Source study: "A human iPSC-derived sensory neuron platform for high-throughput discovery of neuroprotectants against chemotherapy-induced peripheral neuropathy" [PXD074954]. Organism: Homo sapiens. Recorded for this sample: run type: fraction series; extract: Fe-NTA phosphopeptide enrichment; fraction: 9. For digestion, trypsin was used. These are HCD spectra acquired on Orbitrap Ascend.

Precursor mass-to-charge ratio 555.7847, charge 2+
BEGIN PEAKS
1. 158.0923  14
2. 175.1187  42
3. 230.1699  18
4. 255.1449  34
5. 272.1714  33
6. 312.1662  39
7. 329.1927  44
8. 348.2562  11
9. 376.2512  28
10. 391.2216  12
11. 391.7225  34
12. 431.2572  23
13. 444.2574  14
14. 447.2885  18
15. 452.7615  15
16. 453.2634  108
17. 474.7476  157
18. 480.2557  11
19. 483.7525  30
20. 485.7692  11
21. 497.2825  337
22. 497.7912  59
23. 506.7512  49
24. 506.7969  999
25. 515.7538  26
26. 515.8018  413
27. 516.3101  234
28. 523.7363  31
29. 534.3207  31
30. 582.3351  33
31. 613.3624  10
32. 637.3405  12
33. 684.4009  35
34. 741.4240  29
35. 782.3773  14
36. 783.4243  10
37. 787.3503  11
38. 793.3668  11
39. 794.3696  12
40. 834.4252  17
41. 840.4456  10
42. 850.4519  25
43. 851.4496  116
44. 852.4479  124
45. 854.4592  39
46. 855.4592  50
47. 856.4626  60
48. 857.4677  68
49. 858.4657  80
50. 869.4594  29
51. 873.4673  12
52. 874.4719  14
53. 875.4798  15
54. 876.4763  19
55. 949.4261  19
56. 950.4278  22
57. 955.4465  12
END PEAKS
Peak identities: 175.12 (y1 +R), 272.17 (y2 +P), 329.19 (y3 +G), 497.28 (y5 +PA), 376.25 (b1 +(+304.21)-A), 447.29 (b2 +A), 782.38 (b5 +S(+79.97)PA), 158.09 (y1-NH3), 255.14 (y2-NH3), 312.17 (y3-NH3), 480.26 (y5-NH3), 637.34 (y7-H3PO4), 516.31 (b3-H3PO4), 613.36 (b4-H3PO4), 684.40 (b5-H3PO4), 741.42 (b6-H3PO4), 348.26 (a1), 506.80 (precursor-H3PO4(2+))
Possible identities:
  (+304.21)-AAS(+79.97)PAGPR (99%)
Mods: a TMTpro tag on the N-terminus and phosphorylation on S3 | Molecular formula: C38[13C]7H77N12[15N]2O16P | Precursor mass error: -0.6 ppm | Matched intensity: 51% | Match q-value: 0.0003 | Protein's organism: Homo sapiens | Precursor neutral mass: 1109.555 Da | Order taken from the database: P4-A5